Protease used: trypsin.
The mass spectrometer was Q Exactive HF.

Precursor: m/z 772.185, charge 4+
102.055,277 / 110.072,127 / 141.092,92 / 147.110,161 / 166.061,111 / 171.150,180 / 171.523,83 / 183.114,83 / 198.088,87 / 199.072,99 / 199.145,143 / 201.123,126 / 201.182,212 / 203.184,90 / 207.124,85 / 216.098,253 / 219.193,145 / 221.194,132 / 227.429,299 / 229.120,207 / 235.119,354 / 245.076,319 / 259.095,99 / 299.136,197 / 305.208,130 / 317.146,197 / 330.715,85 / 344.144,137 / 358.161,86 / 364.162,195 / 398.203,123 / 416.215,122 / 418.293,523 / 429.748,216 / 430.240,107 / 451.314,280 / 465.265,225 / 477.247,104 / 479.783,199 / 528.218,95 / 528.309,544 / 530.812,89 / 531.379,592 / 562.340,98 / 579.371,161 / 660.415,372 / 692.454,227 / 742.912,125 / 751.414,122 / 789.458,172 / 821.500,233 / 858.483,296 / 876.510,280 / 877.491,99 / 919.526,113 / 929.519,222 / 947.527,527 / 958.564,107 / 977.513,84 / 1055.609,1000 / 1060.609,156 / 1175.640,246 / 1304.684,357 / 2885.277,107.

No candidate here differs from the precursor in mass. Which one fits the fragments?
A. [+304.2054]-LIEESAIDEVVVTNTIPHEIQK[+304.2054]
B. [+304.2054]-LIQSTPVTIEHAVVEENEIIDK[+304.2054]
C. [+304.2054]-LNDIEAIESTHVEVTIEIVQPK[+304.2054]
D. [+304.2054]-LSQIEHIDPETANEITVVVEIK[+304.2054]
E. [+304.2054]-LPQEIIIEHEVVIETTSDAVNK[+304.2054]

Select A ([+304.2054]-LIEESAIDEVVVTNTIPHEIQK[+304.2054]). How many b and y ions match? 17 for A, 3 for B, 2 for C, 2 for D and 2 for E.

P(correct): 0.99
Marked peaks:
| m/z | ion |
|---|---|
| 102.055 | imm E |
| 110.072 | imm H |
| 198.088 | int. TN-H2O |
| 201.123 | int. VT |
| 207.124 | int. PH-CO |
| 216.098 | int. TN |
| 235.119 | int. PH |
| 245.076 | int. DE |
| 305.208 | tag ion |
| 344.144 | int. DEV |
| 358.161 | int. IDE |
| 364.162 | int. PHE |
| 418.293 | b1 |
| 451.314 | y1 |
| 479.783 | y5 2+ |
| 528.309 | y6 2+ |
| 531.379 | b2 |
| 562.340 | y2-NH3 |
| 579.371 | y2 |
| 660.415 | b3 |
| 692.454 | y3 |
| 742.912 | y10 2+ |
| 789.458 | b4 |
| 821.500 | y4 |
| 858.483 | b5-H2O |
| 929.519 | b6-H2O |
| 947.527 | b6 |
| 958.564 | y5 |
| 1055.609 | y6 |
| 1060.609 | b7 |
| 1175.640 | b8 |
| 1304.684 | b9 |